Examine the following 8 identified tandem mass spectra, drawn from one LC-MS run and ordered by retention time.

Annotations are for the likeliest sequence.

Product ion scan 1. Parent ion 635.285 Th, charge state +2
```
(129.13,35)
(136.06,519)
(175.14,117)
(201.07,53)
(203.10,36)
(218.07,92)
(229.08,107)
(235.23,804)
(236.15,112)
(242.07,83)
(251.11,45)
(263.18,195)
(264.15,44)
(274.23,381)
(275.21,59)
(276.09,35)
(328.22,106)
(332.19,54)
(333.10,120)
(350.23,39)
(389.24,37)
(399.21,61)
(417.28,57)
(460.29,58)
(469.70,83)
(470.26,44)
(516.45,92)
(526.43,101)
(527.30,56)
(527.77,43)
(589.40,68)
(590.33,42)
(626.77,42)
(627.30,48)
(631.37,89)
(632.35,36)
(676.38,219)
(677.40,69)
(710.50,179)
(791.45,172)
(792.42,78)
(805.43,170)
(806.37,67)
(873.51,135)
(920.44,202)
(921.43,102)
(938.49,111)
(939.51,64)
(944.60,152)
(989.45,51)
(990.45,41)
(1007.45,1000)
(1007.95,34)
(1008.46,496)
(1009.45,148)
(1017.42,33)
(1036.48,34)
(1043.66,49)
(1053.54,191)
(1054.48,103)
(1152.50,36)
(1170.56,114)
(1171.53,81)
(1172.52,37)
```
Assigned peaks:
y1 175.14
y2 274.23
y3 389.24
y4 460.29
y5 589.40
y6 676.38
y7 805.43
y8 920.44
y9 1007.45
y10 1170.56
b2 263.18
b3 350.23
y9-H2O 989.45
y10-H2O 1152.50
b3-H2O 332.19
a2 235.23
imm Y 136.06
y6 M+1 677.40
y7 M+1 806.37
y8 M+1 921.43
y10 M+1 1171.53
Likeliest peptide: VYSDESEADVR (99%)
Modified residues: none | Formula: C52H80N14O23 | Matched intensity: 54% | Order taken from the database: none

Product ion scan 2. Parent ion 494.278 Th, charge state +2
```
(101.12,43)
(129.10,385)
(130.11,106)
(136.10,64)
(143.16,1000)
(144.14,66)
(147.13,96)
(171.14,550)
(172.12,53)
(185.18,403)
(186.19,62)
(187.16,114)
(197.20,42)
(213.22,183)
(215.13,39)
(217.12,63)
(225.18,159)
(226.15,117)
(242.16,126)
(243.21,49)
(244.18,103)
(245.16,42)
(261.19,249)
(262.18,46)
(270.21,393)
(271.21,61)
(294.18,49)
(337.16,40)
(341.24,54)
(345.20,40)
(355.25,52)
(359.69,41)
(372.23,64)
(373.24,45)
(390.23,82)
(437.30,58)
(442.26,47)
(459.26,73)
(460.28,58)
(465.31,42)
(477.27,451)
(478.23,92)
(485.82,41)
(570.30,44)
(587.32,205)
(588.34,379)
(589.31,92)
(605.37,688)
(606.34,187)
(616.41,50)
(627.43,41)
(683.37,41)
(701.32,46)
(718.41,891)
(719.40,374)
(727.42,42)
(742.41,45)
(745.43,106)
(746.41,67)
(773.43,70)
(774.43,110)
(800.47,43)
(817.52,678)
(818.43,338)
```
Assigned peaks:
y1 147.13
y2 261.19
y3 390.23
y4 477.27
y5 605.37
y6 718.41
y6^2+ 359.69
y7 817.52
b2 171.14
b3 270.21
b7 727.42
y1-H2O 129.10
y2-NH3 244.18
y3-H2O 372.23
y4-H2O 459.26
y5-H2O 587.32
y6-NH3 701.32
y7-NH3 800.47
a2 143.16
a3 242.16
a4 355.25
y4 M+1 478.23
y5 M+1 606.34
y6 M+1 719.40
y7 M+1 818.43
Likeliest peptide: GIVIQSENK (99%)
Modified residues: none | Formula: C42H74N12O15 | Matched intensity: 69% | Order taken from the database: G1-I2

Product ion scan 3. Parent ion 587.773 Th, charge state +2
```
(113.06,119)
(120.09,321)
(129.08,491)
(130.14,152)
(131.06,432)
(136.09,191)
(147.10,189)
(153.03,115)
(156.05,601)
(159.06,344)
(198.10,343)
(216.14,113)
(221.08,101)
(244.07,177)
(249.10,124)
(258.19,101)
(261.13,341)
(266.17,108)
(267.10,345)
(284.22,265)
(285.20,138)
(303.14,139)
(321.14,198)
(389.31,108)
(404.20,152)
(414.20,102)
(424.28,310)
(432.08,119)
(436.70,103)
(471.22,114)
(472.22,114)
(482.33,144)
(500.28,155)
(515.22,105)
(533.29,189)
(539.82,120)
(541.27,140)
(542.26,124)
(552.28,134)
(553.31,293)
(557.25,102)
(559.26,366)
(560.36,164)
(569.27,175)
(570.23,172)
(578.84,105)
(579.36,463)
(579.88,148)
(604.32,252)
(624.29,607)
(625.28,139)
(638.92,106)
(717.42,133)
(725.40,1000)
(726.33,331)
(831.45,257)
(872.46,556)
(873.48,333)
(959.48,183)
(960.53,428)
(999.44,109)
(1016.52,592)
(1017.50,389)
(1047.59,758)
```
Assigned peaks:
y1 147.10
y2 261.13
y3 424.28
y4 553.31
y5 624.29
y6 725.40
y7 872.46
y8 959.48
y9 1016.52
y10^2+ 559.26
b2 159.06
b3 216.14
b4 303.14
y1-H2O 129.08
y9-NH3 999.44
b3-H2O 198.10
b6-H2O 533.29
b7-H2O 604.32
a2 131.06
precursor-H2O^2+ 578.84
imm F 120.09
imm Y 136.09
y5 M+1 625.28
y6 M+1 726.33
y7 M+1 873.48
y9 M+1 1017.50
Likeliest peptide: GTGSFTAEYNK (99%)
Modified residues: none | Formula: C51H75N13O19 | Matched intensity: 55% | Order taken from the database: none

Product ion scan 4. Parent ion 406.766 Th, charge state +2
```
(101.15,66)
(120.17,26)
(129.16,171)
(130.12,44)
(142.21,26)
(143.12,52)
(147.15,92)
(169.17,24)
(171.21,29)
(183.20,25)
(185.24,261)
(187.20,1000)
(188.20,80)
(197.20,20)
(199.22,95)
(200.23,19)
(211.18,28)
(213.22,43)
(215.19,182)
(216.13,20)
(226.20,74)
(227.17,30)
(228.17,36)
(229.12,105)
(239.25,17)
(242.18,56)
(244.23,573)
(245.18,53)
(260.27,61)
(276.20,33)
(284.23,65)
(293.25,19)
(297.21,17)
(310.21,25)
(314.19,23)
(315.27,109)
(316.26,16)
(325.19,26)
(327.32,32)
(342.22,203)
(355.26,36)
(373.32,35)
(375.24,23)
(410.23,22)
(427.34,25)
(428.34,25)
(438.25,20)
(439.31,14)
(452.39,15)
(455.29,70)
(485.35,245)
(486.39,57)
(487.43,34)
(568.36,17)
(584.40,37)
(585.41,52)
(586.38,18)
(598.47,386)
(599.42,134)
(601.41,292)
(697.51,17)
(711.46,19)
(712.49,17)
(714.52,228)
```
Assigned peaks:
y1 147.15
y2 244.23
y3 315.27
y5 485.35
y6 598.47
b2 215.19
y1-H2O 129.16
y2-H2O 226.20
b3-H2O 310.21
a2 187.20
y5 M+1 486.39
y6 M+1 599.42
Likeliest peptide: TLIGLAPK (99%)
Modified residues: none | Formula: C38H69N9O10 | Matched intensity: 53% | Order taken from the database: T1-L2, G4-L5

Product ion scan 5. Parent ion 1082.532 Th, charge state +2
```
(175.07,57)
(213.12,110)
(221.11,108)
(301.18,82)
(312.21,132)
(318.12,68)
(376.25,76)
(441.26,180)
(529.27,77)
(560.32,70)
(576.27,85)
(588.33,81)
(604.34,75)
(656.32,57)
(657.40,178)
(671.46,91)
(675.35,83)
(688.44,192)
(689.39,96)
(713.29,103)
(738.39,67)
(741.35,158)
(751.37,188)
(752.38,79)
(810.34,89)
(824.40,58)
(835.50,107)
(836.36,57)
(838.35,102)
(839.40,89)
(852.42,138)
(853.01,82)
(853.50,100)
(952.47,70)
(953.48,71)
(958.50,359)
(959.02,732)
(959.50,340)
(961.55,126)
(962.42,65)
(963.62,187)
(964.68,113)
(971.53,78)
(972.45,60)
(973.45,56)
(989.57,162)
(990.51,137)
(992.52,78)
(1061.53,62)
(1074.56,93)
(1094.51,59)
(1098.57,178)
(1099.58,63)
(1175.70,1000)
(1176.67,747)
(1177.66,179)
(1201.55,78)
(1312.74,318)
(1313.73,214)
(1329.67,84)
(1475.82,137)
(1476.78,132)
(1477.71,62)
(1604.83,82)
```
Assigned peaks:
y1 175.07
y6 688.44
y7 835.50
y8 963.62
y10 1175.70
y10^2+ 588.33
y11 1312.74
y12 1475.82
y12^2+ 738.39
y13 1604.83
y16^2+ 958.50
b5 560.32
b6 689.39
b7 852.42
b8 989.57
b10 1201.55
b11 1329.67
y9-NH3 1061.53
b8-H2O 971.53
a2 221.11
a3 318.12
a7 824.40
a8 961.55
y6-NH3 or b6-H2O 671.46
y7 M+1 836.36
y8 M+1 964.68
y10 M+1 1176.67
y11 M+1 1313.73
Likeliest peptide: TFPDVEYHPDQFPGLVFR (99%)
Modified residues: none | Formula: C103H142N24O28 | Matched intensity: 52% | Order taken from the database: T1-F2, P3-V5, P9-D10, P13-F17

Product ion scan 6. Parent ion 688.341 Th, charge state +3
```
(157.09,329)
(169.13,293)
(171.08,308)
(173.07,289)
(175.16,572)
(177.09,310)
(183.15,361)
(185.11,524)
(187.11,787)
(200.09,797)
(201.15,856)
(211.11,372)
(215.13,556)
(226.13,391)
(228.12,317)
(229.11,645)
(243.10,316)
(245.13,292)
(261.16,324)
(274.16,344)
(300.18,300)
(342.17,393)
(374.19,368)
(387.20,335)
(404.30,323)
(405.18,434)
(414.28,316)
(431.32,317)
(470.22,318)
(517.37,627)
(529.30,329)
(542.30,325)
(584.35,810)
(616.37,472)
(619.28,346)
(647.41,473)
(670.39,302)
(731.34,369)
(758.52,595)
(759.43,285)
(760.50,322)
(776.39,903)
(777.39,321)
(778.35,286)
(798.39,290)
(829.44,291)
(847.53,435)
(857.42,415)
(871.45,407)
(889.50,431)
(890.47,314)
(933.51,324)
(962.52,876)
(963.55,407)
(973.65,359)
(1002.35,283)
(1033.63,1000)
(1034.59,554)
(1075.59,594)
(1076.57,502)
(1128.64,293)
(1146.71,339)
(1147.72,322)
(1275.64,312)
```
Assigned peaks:
y1 175.16
y3 404.30
y4 517.37
y5 616.37
y6 776.39
y7 889.50
y9 1075.59
y11 1275.64
b2 157.09
b6 542.30
y15-H2O^2+ 829.44
y6 M+1 777.39
y7 M+1 890.47
y9 M+1 1076.57
Likeliest peptide: GVC(+57.02)APGFVSLGEIC(+57.02)VLNDR (99%)
Modified residues: carbamidomethylation on C3 and carbamidomethylation on C14 | Formula: C88H143N25O28S2 | Matched intensity: 23% | Order taken from the database: G1-V2, C3-G6, F7-V8, S9-L10, G11-E12, N17-D18

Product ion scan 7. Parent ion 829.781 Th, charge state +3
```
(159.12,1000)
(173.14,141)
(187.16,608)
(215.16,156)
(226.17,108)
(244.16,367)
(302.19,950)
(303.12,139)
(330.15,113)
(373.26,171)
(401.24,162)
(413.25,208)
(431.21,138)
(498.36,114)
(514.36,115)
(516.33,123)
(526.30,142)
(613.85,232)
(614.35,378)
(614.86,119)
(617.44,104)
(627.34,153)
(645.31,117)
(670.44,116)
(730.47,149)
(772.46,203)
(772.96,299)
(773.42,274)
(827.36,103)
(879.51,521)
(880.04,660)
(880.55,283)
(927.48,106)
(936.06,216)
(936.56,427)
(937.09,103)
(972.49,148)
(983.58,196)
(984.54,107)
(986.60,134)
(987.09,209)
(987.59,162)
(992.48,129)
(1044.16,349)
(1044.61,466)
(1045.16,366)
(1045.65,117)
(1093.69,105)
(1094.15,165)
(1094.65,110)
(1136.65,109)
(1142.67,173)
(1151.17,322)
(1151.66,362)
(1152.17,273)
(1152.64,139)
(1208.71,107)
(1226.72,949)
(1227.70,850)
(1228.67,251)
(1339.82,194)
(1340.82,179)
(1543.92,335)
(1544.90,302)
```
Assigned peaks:
y2 244.16
y3^2+ 173.14
y7 773.42
y11 1226.72
y11^2+ 613.85
y12 1339.82
y12^2+ 670.44
y14 1543.92
y14^2+ 772.46
y16^2+ 879.51
y17^2+ 936.06
y18^2+ 986.60
y19^2+ 1044.16
y20^2+ 1093.69
y21^2+ 1151.17
b2 187.16
b3 302.19
b4 401.24
b5 516.33
b6 617.44
b7 730.47
y2-H2O 226.17
y11-H2O 1208.71
b5-H2O 498.36
b10-H2O 983.58
a2 159.12
a4 373.26
b10-H2O M+1 984.54
y11 M+1 1227.70
y12 M+1 1340.82
y14 M+1 1544.90
Likeliest peptide: SVDVDTLTIGFIPVEKADELTPK (99%)
Modified residues: none | Formula: C112H183N25O38 | Matched intensity: 58% | Order taken from the database: S1-V2, T8-I9, G10-F11, P13-K16, A17-L20, P22-K23

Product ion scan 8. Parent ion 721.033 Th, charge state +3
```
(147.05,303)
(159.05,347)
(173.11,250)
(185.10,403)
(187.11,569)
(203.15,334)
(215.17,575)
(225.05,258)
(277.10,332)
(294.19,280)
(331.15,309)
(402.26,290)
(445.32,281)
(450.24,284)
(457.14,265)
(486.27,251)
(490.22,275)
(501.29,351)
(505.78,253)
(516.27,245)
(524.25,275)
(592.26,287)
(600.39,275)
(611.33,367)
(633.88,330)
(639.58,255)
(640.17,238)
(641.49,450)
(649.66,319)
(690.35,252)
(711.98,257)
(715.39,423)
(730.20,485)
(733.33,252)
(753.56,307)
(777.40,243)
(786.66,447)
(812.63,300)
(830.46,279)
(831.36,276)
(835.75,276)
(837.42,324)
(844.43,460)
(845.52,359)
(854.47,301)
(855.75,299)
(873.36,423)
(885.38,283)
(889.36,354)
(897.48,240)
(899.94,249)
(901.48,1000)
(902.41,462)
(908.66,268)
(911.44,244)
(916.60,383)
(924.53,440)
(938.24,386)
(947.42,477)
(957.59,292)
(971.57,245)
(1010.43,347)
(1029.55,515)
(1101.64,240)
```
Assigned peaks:
y3 331.15
y4 402.26
y5 501.29
y6 600.39
y7 715.39
y8 844.43
y9 901.48
y10 1029.55
b8 947.42
y14-H2O^2+ 711.98
b2-H2O 225.05
a2 215.17
y9 M+1 902.41
Likeliest peptide: EIEGEYLINAQGEDVVAGVR (90%)
Modified residues: none | Formula: C93H149N25O34 | Matched intensity: 26% | Order taken from the database: E1-I8, N9-A10, G18-R20

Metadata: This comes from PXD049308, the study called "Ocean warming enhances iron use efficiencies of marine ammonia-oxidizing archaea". The sample was obtained from Nitrosopumilus maritimus SCM1. Sample conditions: strain: SCM1; material: whole cells; medium: trace metal clean medium with 1 mM ammonia. The protease here was trypsin. The spectra were recorded on Orbitrap Fusion. Fragment m/z values are accurate only to about 0.5.